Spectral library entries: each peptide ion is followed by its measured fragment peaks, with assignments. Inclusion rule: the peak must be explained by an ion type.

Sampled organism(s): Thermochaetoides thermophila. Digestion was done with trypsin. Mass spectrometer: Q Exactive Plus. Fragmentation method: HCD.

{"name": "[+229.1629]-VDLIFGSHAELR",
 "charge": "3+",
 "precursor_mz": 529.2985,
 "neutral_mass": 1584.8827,
 "productMz": [557.348, 670.433, 769.393, 444.264, 120.080, 916.461, 488.281, 329.237, 230.170, 110.071, 288.202, 625.340, 313.173, 712.371, 458.734, 874.521, 175.119, 961.552, 385.200],
 "y": [999, 769, 570, 560, 552, 485, 433, 368, 285, 262, 256, 249, 239, 185, 153, 153, 140, 139, 95],
 "label": ["b3", "b4", "y7", "b2", "F immonium", "y8", "y4", "b1", "whole tag", "H immonium", "y2", "y5", "y5^2", "y6", "y8^2", "b6", "y1", "b7", "y7^2"]}
Chance of being right: 0.99

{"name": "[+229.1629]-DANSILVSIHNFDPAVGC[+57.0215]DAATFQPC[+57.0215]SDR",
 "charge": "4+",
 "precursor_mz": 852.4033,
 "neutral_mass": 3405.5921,
 "productMz": [828.431, 912.476, 634.260, 1010.433, 909.386, 962.008, 1081.471, 762.317, 697.383, 770.917, 990.524, 730.392, 942.540, 333.085, 843.474, 317.633, 1029.578, 1128.051, 514.202, 1124.648, 640.360, 175.119, 876.958, 120.080, 819.921, 1267.531, 1152.498, 1142.659, 276.064, 1011.562, 377.177, 537.208, 745.294, 600.242, 617.306],
 "y": [999, 792, 765, 402, 362, 341, 262, 228, 222, 174, 161, 158, 156, 136, 123, 107, 100, 100, 99, 99, 98, 98, 95, 93, 92, 85, 85, 80, 77, 73, 69, 69, 68, 68, 67],
 "label": ["b13^2", "b15^2", "y5", "y8", "y7", "b16^2", "y9", "y6", "b11^2", "b12^2", "b17^2", "b5", "b7", "int. GC[+57.0215]D", "b6", "y5^2", "b8", "b19^2", "int. HNFD", "b9-H2O", "b10^2", "y1", "b14^2", "F immonium", "b13-NH3^2", "y11", "y10", "b9", "int. C[+57.0215]D", "b8-H2O", "y3", "y4", "y6-NH3", "int. PAVGC[+57.0215]D", "b4"]}
Chance of being right: 0.99